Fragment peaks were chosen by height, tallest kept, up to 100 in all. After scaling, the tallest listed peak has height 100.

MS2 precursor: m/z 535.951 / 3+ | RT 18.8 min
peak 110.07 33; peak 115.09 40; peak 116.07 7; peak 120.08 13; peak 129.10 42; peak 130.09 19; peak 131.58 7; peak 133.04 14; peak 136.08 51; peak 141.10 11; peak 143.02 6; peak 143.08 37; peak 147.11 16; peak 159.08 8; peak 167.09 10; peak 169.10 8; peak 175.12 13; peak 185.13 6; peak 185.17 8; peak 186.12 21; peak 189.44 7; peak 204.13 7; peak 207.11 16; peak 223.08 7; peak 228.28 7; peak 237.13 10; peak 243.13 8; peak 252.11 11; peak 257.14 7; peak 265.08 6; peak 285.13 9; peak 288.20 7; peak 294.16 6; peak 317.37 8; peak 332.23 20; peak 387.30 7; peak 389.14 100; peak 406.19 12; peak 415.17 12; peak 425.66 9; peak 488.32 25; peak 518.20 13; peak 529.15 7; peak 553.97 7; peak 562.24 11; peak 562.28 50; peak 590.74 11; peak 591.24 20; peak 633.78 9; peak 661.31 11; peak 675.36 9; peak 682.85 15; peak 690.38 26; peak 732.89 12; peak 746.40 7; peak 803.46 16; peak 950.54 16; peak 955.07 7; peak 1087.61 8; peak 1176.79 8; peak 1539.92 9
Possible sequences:
  AAVYNHFISDGVK(cam)K, 75%
Precursor neutral mass: 1604.831 Da
Peak labels: 147.11 y1, 332.23 y2, 488.32 y4, 690.38 y6, 803.46 y7, 950.54 y8, 682.85 y11++, 143.08 b2, 129.10 y1-H2O, 130.09 y1-NH3, 115.09 a2, 415.17 int YNH, 110.07 H immonium, 120.08 F immonium, 136.08 Y immonium

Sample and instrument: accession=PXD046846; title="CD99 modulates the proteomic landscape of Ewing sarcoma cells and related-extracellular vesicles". Biological source: Homo sapiens. Conditions of this sample: strain: TC-71; material: extracellular vesicles from cell culture medium; health: Ewing sarcoma; medium: IMDM with 10% vesicle-depleted fetal bovine serum; time: 24 h conditioning; extract: RIPA lysate, tryptic digest. enzyme=trypsin. Source instrument: Q Exactive.